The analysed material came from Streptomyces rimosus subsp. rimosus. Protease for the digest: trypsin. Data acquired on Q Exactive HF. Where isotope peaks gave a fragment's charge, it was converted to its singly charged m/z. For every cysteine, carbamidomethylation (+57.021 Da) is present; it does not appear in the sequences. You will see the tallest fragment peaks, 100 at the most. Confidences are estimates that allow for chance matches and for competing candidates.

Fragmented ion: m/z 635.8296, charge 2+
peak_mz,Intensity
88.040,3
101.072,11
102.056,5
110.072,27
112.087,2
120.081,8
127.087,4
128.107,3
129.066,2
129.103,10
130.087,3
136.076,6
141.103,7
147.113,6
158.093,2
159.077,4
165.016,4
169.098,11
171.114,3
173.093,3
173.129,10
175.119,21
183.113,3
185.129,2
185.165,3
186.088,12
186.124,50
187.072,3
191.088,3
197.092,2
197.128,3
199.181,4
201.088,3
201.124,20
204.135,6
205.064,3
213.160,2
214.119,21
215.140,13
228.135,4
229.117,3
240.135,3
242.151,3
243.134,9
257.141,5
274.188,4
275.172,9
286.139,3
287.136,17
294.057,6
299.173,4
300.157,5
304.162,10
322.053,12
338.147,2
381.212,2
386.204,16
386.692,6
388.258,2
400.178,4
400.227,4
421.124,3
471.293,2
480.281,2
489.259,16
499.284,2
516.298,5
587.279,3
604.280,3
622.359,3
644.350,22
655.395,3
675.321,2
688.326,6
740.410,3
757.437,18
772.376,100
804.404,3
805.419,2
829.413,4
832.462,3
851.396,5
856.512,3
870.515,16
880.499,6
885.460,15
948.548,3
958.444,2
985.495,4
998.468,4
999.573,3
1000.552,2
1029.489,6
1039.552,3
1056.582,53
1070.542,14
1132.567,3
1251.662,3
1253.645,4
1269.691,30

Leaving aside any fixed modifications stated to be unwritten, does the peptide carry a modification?
No modification to report.

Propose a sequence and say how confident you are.
VTGQIPADWAGR
Confidence: firm

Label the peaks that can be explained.
175.119 y1; 489.259 y4; 604.280 y5; 675.321 y6; 772.376 y7; 386.692 y7 2+; 885.460 y8; 1070.542 y10; 201.124 b2; 386.204 b4; 499.284 b5; 158.093 y1-NH3; 183.113 b2-H2O; 240.135 b3-H2O; 173.129 a2; 471.293 a5; 287.136 internal TGQ; 299.173 internal GQI; 88.040 imm(D); 101.072 imm(Q); 112.087 imm(R-NH3)

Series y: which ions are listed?
y1, y4, y5, y6, y7, y8 and y10.

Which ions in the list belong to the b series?
b2, b4 and b5.

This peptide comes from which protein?
Mannosylglycerate hydrolase (mngB, A0ABY3Z5J5), residues 73 to 84.